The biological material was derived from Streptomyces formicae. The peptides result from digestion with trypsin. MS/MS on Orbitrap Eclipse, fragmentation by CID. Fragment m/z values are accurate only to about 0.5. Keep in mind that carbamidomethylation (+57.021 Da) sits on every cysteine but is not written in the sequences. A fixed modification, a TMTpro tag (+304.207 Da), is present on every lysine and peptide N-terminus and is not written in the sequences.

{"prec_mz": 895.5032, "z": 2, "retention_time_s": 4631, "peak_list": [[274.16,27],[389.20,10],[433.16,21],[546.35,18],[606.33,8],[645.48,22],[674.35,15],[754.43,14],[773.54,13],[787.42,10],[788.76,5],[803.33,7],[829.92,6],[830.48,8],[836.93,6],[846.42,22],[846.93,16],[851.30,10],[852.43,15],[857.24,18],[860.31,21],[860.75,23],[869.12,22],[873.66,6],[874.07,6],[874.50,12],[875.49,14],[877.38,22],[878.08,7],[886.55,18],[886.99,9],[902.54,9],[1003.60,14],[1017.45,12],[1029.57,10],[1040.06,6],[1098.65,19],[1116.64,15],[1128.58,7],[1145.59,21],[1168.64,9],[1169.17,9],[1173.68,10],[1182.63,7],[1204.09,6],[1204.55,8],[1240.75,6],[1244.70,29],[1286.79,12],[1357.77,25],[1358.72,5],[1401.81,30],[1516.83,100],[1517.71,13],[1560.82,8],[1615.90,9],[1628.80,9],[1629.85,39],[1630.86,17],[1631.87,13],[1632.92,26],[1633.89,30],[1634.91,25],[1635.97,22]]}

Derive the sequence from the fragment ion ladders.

The precursor ion at m/z 895.5032 carries charge 2+, so its neutral mass is 1788.992 Da.

Starting from water plus a proton (19.018), the y series reads from the C-terminus:
y2 274.16: +255.14 = a gap that could be R + V
y3 389.20: +115.04 = D
y? 674.35: +285.15 = a gap that could be E + R, or V + W
y? 787.42: +113.07 = L/I
y? 1017.45: +230.03 = a gap that could be D + D, or E + T, or M + V
y? 1145.59: +128.14 = Q
y? 1244.70: +99.11 = V
y? 1357.77: +113.07 = L/I
From the final y ion to the whole peptide (MH+): 432.23 = Q with the terminal +304.21

b-ion series, N-terminus onward, starting at 1.007 (a proton):
b1 433.16: +432.15 = Q with the terminal +304.21
b2 546.35: +113.19 = L/I
b3 645.48: +99.13 = V
b4 773.54: +128.06 = Q
b5 902.54: +129.00 = E
b6 1003.60: +101.06 = T
b7 1116.64: +113.04 = L/I
b8 1173.68: +57.04 = G
b9 1286.79: +113.11 = L/I
b10 1401.81: +115.02 = D
b11 1516.83: +115.02 = D
b12 1615.90: +99.07 = V
Last b ion to whole peptide (MH+, less water): 156.09 = R

The matching peptide is QIVQETLGIDDVR; 1788.991 Da is its calculated mass. Telling L from I takes more than these masses.

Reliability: confident, 99%
Peak annotations:
y2	274.16
y3	389.20
b1	433.16
b2	546.35
b3	645.48
y6	674.35
b4	773.54
y7	787.42
a5	874.50
precursor-H2O 2+	886.55
b5	902.54
b6	1003.60
y9	1017.45
b7-H2O	1098.65
b7	1116.64
y10-NH3	1128.58
y10	1145.59
b8	1173.68
y11	1244.70
b9	1286.79
y12	1357.77
y12 M+1	1358.72
b10	1401.81
b11	1516.83
b11 M+1	1517.71
b12	1615.90